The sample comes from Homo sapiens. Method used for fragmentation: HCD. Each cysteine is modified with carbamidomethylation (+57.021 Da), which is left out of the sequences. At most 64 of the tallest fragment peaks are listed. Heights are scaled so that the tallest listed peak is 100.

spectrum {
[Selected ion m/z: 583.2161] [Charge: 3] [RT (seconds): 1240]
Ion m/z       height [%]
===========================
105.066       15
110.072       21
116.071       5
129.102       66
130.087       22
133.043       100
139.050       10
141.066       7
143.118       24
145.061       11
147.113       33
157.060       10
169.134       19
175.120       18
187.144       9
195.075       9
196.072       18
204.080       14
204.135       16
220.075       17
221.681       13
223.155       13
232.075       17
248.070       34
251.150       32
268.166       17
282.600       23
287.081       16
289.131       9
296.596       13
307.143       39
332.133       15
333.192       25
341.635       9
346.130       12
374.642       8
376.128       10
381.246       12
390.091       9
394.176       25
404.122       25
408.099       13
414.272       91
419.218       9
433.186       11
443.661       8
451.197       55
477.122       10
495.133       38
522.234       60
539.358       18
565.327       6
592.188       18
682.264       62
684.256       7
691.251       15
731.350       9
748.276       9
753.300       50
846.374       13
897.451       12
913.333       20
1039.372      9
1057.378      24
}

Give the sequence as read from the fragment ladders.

The precursor at m/z 583.2161, charge 3+, has a neutral mass of 1746.626 Da.

y fragments, read from the C-terminus, starting with one water and one proton (19.018):
y1 147.113: +128.095 = K
y2 307.143: +160.030 = C(+57.02)
y3 394.176: +87.033 = S
y4 451.197: +57.021 = G
y5 522.234: +71.037 = A
y6 682.264: +160.030 = C(+57.02)
y7 753.300: +71.036 = A
y8 913.333: +160.033 = C(+57.02)
y10 1057.378: +144.045 = possibly G + S
From the end of the y ladder to the whole peptide (MH+): 690.26 = unidentified residues

In the b series, reading runs from the N-terminus and begins at a proton (1.007):
b2 248.070: +247.063 = possibly C(+57.02) + S
b3 408.099: +160.029 = C(+57.02)
b4 495.133: +87.034 = S
b5 592.188: +97.055 = P
b6 691.251: +99.063 = V
b7 748.276: +57.025 = G

Between the cleavages of b 748.276 and y 913.333, by the precursor mass: 87.03 = S

The steps fix [247.063]CSPVGSCACAGSCK, where a mass stands for residues that they leave open.

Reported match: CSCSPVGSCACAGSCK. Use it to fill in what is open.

C[Carbamidomethyl]S accounts for the 247.063 gap (calc. 247.063).
Total: 1746.625 Da calculated, 1746.626 Da from the precursor.

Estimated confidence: high, 99%
Marked peaks:
129.102: y1-H2O
130.087: y1-NH3
133.043: a1
145.061: internal GS
147.113: y1
204.080: internal CA-CO
220.075: a2
232.075: internal CA
248.070: b2
289.131: y2-H2O
307.143: y2
341.635: y6 2+
376.128: internal GSCA
390.091: b3-H2O
394.176: y3
408.099: b3
433.186: y4-H2O
451.197: y4
477.122: b4-H2O
495.133: b4
522.234: y5
592.188: b5
682.264: y6
691.251: b6
748.276: b7
753.300: y7
913.333: y8
1039.372: y10-H2O
1057.378: y10